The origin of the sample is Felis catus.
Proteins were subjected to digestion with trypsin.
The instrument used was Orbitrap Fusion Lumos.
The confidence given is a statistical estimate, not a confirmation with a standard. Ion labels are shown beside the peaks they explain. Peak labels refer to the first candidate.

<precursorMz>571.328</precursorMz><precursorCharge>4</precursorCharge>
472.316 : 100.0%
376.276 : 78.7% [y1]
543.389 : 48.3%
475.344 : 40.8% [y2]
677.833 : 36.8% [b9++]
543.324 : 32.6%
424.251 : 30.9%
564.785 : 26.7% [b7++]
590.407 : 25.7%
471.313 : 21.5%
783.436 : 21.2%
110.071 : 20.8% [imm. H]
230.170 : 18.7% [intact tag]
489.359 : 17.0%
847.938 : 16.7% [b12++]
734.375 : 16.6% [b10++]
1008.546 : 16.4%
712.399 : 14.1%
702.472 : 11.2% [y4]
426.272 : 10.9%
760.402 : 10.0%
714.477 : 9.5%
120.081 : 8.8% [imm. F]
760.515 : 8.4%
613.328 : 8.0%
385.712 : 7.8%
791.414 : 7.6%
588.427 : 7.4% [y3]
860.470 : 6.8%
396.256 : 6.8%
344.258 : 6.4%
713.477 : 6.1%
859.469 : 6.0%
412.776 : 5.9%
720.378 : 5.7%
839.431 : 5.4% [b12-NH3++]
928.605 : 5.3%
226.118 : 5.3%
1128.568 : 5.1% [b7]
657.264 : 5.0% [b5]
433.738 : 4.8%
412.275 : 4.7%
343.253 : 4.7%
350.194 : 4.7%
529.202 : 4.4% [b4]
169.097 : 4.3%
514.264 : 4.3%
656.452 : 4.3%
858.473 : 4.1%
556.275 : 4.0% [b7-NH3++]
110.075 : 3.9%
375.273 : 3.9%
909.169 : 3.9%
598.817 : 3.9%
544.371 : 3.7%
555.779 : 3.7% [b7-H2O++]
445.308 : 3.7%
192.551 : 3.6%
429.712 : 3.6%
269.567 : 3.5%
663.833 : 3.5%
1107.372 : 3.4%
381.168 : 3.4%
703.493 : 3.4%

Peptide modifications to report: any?
Yes, the peptide carries a TMT 6/10/11-plex tag on K7 and a TMT 6/10/11-plex tag on K15.

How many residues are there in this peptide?
Length: 15 residues.

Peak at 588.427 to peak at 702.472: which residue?
A difference of 114.045 is observed; it matches asparagine (N), residue mass 114.043.

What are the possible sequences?
FDEHQNK[TMT6plex]PEILNLVK[TMT6plex] [secure]

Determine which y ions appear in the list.
y1, y2, y3 and y4.